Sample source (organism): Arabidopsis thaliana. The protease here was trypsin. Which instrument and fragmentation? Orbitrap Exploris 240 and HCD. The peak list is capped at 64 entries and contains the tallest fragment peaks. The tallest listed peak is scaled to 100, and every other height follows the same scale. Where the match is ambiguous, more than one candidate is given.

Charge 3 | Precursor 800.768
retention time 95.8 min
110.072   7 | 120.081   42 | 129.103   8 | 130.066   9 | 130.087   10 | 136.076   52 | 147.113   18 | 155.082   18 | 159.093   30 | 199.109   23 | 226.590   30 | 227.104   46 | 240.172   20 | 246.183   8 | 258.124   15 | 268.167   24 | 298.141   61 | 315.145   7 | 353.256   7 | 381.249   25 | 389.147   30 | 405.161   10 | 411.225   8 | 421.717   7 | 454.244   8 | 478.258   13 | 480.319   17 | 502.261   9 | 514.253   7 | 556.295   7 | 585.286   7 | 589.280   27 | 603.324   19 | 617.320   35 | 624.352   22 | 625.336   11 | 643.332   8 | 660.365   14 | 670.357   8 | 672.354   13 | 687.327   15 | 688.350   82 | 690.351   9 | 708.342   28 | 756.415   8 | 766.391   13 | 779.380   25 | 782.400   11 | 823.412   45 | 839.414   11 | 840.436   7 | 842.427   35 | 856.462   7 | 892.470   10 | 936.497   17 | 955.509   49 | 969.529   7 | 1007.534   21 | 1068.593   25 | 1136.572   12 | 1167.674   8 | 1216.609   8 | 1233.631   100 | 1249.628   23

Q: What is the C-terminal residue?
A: The residue is lysine (K).

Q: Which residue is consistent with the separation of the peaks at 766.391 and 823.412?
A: The two peaks differ by 57.021; this matches glycine (G), residue mass 57.021.

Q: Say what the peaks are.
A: 147.11 [y1]; 246.18 [y2]; 603.32 [y5]; 766.39 [y6]; 823.41 [y7]; 936.50 [y8]; 1007.53 [y9]; 1136.57 [y10]; 1233.63 [y11]; 617.32 [y11^2+]; 258.12 [b2]; 405.16 [b3]; 589.28 [b5]; 688.35 [b6]; 842.43 [b8]; 955.51 [b9]; 1068.59 [b10]; 129.10 [y1-H2O]; 130.09 [y1-NH3]; 1216.61 [y11-NH3]; 454.24 [b4-CH4SO]; 624.35 [b6-CH4SO]; 155.08 [int PG]; 199.11 [int PE-CO]; 227.10 [int PE]; 268.17 [int AVP]; 298.14 [int PEA]; 381.25 [int LAVP]; 411.23 [int PEAL]; 480.32 [int PGILV]; 136.08 [imm. Y]; 159.09 [imm. W]

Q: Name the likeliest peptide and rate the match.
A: WAM(+15.99)LAVPGILVPEALGYGNWVK - 99%

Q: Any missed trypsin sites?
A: Zero missed sites.

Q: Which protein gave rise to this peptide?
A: Chlorophyll a-b binding protein 6, chloroplastic (LHCA1, Q01667), residues 93 to 114.

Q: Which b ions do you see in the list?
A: b2, b3, b5, b6, b8, b9 and b10.

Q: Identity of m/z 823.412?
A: The ion at m/z 823.412 is y7, corresponding to the last 7 residues (GYGNWVK), charge 1+.